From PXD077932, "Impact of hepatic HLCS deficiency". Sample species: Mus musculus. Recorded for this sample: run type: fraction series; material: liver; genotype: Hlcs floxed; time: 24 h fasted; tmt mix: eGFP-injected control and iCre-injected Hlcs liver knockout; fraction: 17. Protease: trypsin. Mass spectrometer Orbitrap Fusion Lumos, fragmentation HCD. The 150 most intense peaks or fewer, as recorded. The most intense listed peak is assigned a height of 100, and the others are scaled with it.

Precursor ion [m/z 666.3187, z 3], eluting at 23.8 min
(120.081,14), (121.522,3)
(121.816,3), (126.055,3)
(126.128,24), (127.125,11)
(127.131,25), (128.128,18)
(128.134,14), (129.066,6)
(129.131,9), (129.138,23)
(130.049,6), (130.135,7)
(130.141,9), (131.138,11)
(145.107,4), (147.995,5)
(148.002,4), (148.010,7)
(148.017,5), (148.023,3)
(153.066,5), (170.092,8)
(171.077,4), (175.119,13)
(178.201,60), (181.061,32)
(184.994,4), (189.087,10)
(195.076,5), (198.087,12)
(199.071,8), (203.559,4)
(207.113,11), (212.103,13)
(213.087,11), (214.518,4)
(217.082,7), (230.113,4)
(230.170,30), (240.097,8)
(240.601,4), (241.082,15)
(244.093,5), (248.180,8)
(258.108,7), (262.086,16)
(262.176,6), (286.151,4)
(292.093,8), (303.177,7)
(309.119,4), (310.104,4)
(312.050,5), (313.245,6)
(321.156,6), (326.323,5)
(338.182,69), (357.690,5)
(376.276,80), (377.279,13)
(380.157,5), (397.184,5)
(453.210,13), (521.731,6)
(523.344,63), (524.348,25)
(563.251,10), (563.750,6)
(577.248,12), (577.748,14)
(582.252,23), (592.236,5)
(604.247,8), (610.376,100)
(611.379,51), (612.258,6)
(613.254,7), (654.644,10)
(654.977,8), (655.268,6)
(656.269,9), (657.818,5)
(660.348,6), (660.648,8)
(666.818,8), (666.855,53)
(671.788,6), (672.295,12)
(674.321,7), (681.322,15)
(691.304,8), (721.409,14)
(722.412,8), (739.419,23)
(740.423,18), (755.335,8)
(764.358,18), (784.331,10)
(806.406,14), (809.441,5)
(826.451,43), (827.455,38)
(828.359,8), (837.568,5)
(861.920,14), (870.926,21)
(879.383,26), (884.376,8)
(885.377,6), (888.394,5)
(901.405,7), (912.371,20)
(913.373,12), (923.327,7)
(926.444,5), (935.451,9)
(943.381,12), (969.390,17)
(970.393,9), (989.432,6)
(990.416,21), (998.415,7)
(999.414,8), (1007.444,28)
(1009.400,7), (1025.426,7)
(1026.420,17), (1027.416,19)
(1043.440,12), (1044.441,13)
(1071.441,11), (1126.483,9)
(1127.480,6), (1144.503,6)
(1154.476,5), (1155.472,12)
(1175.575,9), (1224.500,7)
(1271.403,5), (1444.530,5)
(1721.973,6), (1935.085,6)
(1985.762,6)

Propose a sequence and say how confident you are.
QEEERQEGGQSESFK(+229.16) [confident, 99%]

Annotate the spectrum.
120.081 is imm. F | 126.128 is reporter ion | 127.125 is reporter ion | 127.131 is reporter ion | 128.128 is reporter ion | 128.134 is reporter ion | 129.131 is reporter ion | 129.138 is reporter ion | 130.135 is reporter ion | 130.141 is reporter ion | 131.138 is reporter ion | 230.113 is a_2 | 230.170 is tag ion | 240.097 is b_2-H2O | 241.082 is b_2-NH3 | 244.093 is int EGG | 258.108 is b_2 | 262.176 is y_2++ | 376.276 is y_1 | 377.279 is y_1 isotope | 523.344 is y_2 | 524.348 is y_2 isotope | 577.248 is b_10-H2O++ | 577.748 is b_10-H2O++ isotope | 610.376 is y_3 | 611.379 is y_3 isotope | 655.268 is b_5-NH3 | 660.648 is parent-NH3+++ | 672.295 is b_5 | 721.409 is y_4-H2O | 722.412 is y_4-H2O isotope | 739.419 is y_4 | 740.423 is y_4 isotope | 826.451 is y_5 | 827.455 is y_5 isotope | 912.371 is b_7-NH3 | 913.373 is b_7-NH3 isotope | 969.390 is b_8-NH3 | 970.393 is b_8-NH3 isotope | 1025.426 is b_9-H2O | 1026.420 is b_9-NH3 | 1027.416 is b_9-NH3 isotope | 1043.440 is b_9 | 1044.441 is b_9 isotope | 1154.476 is b_10-NH3

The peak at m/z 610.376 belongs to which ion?
m/z 610.376 represents y_3, namely the last 3 residues (SFK), charge 1+.

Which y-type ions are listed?
y1, y2, y3, y4 and y5.

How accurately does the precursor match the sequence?
The deviation from the calculated m/z of 666.3185 is +0.3 ppm.

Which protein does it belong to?
Probable ATP-dependent RNA helicase DDX46 (Ddx46, Q569Z5), residues 917 to 931.